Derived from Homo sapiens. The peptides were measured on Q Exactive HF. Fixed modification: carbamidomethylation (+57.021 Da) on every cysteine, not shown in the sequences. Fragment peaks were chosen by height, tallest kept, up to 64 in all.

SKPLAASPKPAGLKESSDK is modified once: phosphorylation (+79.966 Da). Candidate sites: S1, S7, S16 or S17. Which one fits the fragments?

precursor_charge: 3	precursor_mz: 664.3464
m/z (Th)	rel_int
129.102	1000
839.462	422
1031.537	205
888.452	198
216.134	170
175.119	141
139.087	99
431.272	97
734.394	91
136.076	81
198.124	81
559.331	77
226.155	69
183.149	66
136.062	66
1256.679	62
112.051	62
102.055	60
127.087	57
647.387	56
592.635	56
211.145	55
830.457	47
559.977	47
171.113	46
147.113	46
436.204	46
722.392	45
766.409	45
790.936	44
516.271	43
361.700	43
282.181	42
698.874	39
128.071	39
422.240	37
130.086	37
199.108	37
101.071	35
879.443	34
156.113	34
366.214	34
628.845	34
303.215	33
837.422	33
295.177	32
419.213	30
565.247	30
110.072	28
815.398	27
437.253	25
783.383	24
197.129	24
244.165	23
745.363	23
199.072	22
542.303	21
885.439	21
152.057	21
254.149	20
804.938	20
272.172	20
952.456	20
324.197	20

Placement on S7 fits b2 at 216.134, y15^2 at 783.383 and y17^2 at 888.452; placement on S1 does not. The signal assigned to y4 at 436.204, y10 at 1031.537 and y12 at 1256.679 is compatible with S7 and not with S16. S7, not S17, is consistent with y4 at 436.204, y10 at 1031.537 and y12 at 1256.679. Result: site S7, SKPLAAS(+79.97)PKPAGLKESSDK.

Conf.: 0.99
Assigned peaks: 147.11 is y1 | 436.20 is y4 | 565.25 is y5 | 1031.54 is y10 | 516.27 is y10^2 | 1256.68 is y12 | 628.85 is y12^2 | 783.38 is y15^2 | 888.45 is y17^2 | 592.64 is y17^3 | 216.13 is b2 | 129.10 is y1-H2O | 130.09 is y1-NH3 | 698.87 is y14-H3PO4^2 | 790.94 is y16-H3PO4^2 | 839.46 is y17-H3PO4^2 | 879.44 is y17-H2O^2 | 198.12 is b2-H2O | 199.11 is b2-NH3 | 295.18 is b3-H2O | 282.18 is internal PLA | 102.06 is immonium E